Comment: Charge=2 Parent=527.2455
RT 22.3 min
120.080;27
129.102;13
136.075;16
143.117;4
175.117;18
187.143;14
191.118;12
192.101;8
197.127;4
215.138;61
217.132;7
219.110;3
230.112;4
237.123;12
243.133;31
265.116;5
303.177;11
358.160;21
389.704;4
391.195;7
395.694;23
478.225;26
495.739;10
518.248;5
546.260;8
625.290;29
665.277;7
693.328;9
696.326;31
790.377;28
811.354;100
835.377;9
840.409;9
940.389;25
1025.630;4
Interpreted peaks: 175.117 [y1] | 391.195 [y3] | 478.225 [y4] | 625.290 [y5] | 696.326 [y6] | 811.354 [y7] | 940.389 [y8] | 243.133 [b2] | 358.160 [b3] | 215.138 [a2] | 191.118 [AF-CO internal] | 219.110 [AF internal] | 120.080 [Imm-F]
Top candidate: LEDAFSSER (99%)
Molecular formula: C44H68N12O18 | Precursor mass error: -1.0 ppm | Bond coverage: 7 of 8 | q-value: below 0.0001 | Taxon: Caenorhabditis elegans | Neutral mass: 1052.476 Da

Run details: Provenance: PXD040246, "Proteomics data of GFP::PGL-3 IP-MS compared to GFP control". The analysed material came from Caenorhabditis elegans. The sample: material: embryos; treatment: heat stress (26 °C); extract: GFP-Trap immunoprecipitation. The digesting enzyme was trypsin. MS2 spectra: HCD, acquired on Orbitrap Exploris 480.